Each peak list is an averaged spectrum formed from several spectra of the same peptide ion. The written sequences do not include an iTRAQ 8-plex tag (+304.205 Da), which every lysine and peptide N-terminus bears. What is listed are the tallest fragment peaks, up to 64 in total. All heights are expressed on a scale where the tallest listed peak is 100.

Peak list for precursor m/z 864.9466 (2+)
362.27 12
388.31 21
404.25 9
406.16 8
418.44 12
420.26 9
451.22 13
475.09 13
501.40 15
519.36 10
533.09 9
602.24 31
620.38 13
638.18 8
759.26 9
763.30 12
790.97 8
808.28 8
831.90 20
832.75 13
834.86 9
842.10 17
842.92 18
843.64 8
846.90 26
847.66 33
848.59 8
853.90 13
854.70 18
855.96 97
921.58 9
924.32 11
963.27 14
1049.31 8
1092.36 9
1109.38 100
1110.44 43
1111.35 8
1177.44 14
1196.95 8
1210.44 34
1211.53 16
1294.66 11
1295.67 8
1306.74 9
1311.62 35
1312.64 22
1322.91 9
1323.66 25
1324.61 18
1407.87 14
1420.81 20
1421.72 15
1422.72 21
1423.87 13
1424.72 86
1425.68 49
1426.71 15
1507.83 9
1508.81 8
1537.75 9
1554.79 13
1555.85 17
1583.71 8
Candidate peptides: {"TLTPFGFQNEDR": "99%"}
Elemental formula: C70[13C]7H117N20[15N]O24; From protein: Probable glutamyl endopeptidase, chloroplastic (GEP, Q8VZF3); Location: 810-821
Annotation:
y4	533.09
y6	808.28
y9	1109.38
y10	1210.44
y11	1323.66
b1	406.16
b2	519.36
b3	620.38
b6	921.58
b11	1554.79
y9-17	1092.36
b2-18	501.40
b3-18	602.24
b10-17	1422.72
b11-17	1537.75
precursor-18(2+)	855.96
y9 13C	1110.44
y10 13C	1211.53
y11 13C	1324.61
b10-17 13C	1423.87

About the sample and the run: The specimen is from Arabidopsis thaliana. Method used for fragmentation: CID. Fragment tolerance: 0.5 m/z.